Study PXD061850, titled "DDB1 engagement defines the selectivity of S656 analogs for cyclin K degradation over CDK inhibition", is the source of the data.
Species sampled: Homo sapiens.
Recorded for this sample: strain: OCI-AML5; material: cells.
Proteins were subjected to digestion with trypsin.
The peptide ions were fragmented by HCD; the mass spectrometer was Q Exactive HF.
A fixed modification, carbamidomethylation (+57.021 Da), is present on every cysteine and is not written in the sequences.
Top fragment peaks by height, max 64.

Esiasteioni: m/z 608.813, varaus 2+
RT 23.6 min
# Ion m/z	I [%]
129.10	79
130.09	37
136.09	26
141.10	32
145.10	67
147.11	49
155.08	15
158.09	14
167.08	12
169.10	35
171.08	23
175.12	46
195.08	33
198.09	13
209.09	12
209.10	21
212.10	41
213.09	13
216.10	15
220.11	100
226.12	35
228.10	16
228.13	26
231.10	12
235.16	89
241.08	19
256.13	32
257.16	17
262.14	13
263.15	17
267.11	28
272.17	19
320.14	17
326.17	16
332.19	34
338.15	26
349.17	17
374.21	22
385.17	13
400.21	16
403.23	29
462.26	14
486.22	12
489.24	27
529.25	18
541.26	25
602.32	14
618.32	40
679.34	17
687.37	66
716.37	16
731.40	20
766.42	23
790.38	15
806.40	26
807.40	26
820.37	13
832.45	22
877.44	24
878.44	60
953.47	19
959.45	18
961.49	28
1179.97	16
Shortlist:
#1 [+26.0157]-TQETLSQAGQK, probability 90%
PTMs: an acetaldehyde adduct on the N-terminus; Calculated monoisotopic mass: 1215.6095 Da; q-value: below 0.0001; Taxon: Homo sapiens; Observed mass: 1215.611 Da
Interpreted peaks:
- 129.10: y1-H2O
- 130.09: y1-NH3
- 147.11: y1
- 228.13: a2
- 256.13: b2
- 257.16: y2-H2O
- 332.19: y3
- 385.17: b3
- 403.23: y4
- 486.22: b4
- 618.32: y6
- 731.40: y7
- 832.45: y8
- 961.49: y9